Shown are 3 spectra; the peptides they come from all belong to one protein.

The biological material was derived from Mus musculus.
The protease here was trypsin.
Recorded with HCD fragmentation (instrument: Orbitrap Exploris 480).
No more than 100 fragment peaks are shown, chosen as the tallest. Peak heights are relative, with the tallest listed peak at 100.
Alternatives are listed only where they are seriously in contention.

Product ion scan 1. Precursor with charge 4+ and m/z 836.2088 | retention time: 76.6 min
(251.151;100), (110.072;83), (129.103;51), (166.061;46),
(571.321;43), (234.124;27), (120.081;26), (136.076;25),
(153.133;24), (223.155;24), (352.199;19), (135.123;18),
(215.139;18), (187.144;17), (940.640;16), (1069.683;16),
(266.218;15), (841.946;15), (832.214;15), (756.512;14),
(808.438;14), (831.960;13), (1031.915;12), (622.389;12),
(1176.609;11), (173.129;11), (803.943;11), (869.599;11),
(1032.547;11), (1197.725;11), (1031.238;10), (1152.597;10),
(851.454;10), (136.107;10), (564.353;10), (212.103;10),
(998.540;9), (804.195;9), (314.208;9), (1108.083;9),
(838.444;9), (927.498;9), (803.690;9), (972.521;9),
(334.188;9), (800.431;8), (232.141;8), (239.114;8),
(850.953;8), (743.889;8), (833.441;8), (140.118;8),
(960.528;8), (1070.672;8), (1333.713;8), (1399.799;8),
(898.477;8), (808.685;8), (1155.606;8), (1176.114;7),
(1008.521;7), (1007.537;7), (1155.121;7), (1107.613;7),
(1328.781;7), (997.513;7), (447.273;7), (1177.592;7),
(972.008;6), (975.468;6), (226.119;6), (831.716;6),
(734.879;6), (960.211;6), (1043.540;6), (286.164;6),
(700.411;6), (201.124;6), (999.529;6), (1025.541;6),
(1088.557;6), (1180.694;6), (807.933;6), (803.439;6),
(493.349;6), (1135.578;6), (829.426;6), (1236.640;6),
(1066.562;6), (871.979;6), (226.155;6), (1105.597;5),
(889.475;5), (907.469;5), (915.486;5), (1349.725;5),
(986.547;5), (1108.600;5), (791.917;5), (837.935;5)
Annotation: 251.151 b2, 110.072 imm. H, 153.133 y1, 223.155 a2, 352.199 b3, 135.123 y1-H2O, 215.139 internal TI, 187.144 internal TI-CO, 940.640 y8, 1069.683 y9, 266.218 y2, 841.946 b15-H2O²⁺, 832.214 parent-NH3⁴⁺ M+1, 756.512 y6, 831.960 parent-NH3⁴⁺, 622.389 y5, 1176.609 y20²⁺ M+1, 173.129 internal IS-CO, 869.599 y7, 1197.725 y10, 1031.238 y27³⁺, 851.454 b15²⁺ M+1, 136.107 y1-NH3, 564.353 b5, 998.540 b18-H2O²⁺, 314.208 y8³⁺, 334.188 b3-H2O, 800.431 b14²⁺, 239.114 internal HT, 850.953 b15²⁺, 743.889 b13²⁺, 1399.799 y12, 898.477 b16-H2O²⁺, 1176.114 y20²⁺, 1007.537 b18²⁺, 1328.781 y11, 447.273 b4-H2O, 972.008 b17²⁺, 831.716 parent-H2O⁴⁺, 734.879 b13-H2O²⁺, 700.411 y12²⁺, 201.124 internal IS, 1180.694 y10-NH3, 493.349 y4, 871.979 y15²⁺, 907.469 b24³⁺, 791.917 b14-NH3²⁺
First choice: IHTIVISVQHNEDITLEAMQEALK[Label:13C(6)]EQVIK[Label:13C(6)]
Probability correct: 0.99
Alternative assignments: none in contention

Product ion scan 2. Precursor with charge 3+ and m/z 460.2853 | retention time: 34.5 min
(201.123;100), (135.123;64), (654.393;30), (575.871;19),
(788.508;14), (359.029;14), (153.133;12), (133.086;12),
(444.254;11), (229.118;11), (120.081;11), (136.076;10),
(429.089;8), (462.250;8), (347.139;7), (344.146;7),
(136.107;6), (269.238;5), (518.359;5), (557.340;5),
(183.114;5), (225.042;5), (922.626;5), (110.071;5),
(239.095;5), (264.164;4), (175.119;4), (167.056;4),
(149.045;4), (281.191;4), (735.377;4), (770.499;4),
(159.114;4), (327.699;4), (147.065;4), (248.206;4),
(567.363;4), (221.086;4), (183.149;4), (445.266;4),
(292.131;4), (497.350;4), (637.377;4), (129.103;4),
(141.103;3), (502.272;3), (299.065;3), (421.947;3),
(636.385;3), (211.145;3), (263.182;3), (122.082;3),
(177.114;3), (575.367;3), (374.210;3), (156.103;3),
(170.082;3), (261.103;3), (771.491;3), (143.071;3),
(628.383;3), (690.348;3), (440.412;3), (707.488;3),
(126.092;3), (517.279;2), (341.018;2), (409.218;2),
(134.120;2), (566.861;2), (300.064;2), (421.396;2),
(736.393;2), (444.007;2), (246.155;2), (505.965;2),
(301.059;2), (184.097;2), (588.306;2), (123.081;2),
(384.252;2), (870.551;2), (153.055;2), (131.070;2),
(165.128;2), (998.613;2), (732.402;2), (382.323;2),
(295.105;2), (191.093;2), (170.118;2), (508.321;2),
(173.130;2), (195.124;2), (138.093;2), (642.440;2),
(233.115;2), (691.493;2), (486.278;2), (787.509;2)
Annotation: 201.123 a2, 135.123 y1-H2O, 654.393 y5, 575.871 y9²⁺, 788.508 y6, 153.133 y1, 444.254 y3, 229.118 b2, 136.076 imm. Y, 344.146 b3, 136.107 y1-NH3, 269.238 internal K[Label:13C(6)]K[Label:13C(6)], 518.359 y8²⁺, 557.340 y4, 922.626 y7, 264.164 y2-NH3, 281.191 y2, 327.699 y5²⁺, 248.206 internal LK[Label:13C(6)], 567.363 y9-NH3²⁺, 183.149 internal PI-CO, 292.131 internal YQ, 497.350 internal DLK[Label:13C(6)]K[Label:13C(6)], 421.947 y10³⁺, 211.145 internal PI, 263.182 y2-H2O, 374.210 internal PIY, 566.861 y9-H2O²⁺, 384.252 y9³⁺, 382.323 internal LK[Label:13C(6)]K[Label:13C(6)], 508.321 internal K[Label:13C(6)]PIY
First choice: DLDLK[Label:13C(6)]K[Label:13C(6)]PIYQK[Label:13C(6)]
Probability correct: 0.99
Alternative assignments: none in contention

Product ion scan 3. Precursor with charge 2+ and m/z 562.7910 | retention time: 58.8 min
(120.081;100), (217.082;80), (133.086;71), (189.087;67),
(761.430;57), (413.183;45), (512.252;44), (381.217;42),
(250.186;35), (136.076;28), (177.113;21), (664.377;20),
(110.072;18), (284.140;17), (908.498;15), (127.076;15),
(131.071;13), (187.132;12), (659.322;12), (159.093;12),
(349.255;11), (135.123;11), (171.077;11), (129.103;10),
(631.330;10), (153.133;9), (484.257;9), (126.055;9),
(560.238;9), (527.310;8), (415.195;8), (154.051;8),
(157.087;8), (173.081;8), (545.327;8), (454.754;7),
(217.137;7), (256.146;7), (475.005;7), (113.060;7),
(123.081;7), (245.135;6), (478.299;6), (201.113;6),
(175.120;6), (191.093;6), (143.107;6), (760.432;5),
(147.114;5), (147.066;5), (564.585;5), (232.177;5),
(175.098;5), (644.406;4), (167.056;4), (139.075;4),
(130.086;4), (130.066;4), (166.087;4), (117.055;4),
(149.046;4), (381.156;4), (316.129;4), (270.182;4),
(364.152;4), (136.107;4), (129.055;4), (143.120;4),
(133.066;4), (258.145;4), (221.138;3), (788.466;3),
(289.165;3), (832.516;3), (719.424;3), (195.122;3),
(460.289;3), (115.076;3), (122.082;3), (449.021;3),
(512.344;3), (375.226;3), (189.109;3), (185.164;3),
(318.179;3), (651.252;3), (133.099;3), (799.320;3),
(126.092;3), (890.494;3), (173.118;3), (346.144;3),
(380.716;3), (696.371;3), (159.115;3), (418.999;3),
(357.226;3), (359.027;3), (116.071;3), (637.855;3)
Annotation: 120.081 imm. F, 217.082 b2, 189.087 a2, 761.430 y6, 413.183 internal PWE, 512.252 internal PWEV, 381.217 y6²⁺, 250.186 y2, 664.377 y5, 284.140 internal PW, 908.498 y7, 159.093 imm. W, 349.255 y3, 135.123 y1-H2O, 153.133 y1, 415.195 internal WEV, 454.754 y7²⁺, 256.146 internal PW-CO, 478.299 y4, 232.177 y2-H2O, 316.129 internal WE, 364.152 b3, 136.107 y1-NH3, 460.289 y4-H2O, 890.494 y7-H2O, 346.144 b3-H2O
First choice: SEFPWEVPK[Label:13C(6)]
Probability correct: 0.99
Alternative assignments: none in contention

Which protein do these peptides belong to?
S-adenosylmethionine synthase isoform type-1 (Mat1a, Q91X83).

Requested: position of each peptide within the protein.
IHTIVISVQHNEDITLEAMQEALKEQVIK (201-229), DLDLKKPIYQK (364-374), SEFPWEVPK (384-392).

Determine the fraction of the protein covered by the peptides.
49 of 396 residues covered (12%).